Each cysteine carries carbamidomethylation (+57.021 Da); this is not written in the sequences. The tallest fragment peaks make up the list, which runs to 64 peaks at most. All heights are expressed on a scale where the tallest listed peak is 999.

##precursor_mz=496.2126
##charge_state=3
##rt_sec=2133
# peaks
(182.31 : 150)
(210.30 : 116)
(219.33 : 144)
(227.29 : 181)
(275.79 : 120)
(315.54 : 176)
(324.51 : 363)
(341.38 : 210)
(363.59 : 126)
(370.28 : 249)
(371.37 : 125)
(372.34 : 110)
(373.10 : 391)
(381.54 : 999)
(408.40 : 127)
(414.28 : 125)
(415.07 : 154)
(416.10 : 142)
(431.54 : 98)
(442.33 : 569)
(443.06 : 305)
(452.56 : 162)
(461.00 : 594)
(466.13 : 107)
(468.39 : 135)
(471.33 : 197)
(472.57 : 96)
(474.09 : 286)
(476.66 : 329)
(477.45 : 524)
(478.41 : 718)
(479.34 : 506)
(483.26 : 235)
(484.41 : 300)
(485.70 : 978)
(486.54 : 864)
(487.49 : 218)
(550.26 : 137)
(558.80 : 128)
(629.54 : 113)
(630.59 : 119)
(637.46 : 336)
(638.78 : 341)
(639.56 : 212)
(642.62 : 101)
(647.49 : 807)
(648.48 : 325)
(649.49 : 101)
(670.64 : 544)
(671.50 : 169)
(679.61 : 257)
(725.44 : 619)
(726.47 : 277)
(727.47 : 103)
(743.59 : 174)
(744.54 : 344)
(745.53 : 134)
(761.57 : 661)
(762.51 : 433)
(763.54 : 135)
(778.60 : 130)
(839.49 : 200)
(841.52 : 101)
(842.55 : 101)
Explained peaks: 647.49 is y5, 761.57 is y6 +N, 381.54 is y6 2+, 558.80 is y9 2+ +EPE, 638.78 is y10 2+ +C, 483.26 is b4-NH3, 648.48 is y5 isotope
Sequence: (pyro)-QVCEPENPCKDK
Estimated confidence: fairly high
Mods: cyclisation to pyroglutamate on the N-terminus
Cleavages seen: 4 of 11
Species: Homo sapiens
Residues the ladder does not order: Q1-V2, E4-E6, P8-K12

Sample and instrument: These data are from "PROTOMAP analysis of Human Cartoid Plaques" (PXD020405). The origin of the sample is Homo sapiens. Sample conditions: material: carotid atherosclerotic plaque tissue; clinical group: carotid atherosclerosis; method: SDS-PAGE in-gel tryptic digest, label-free LC-MS/MS; fraction: gel band 2. Proteolytic enzyme: trypsin. MS2 fragmentation method: CID. Fragments were measured at unit resolution, so match them within 0.5 m/z.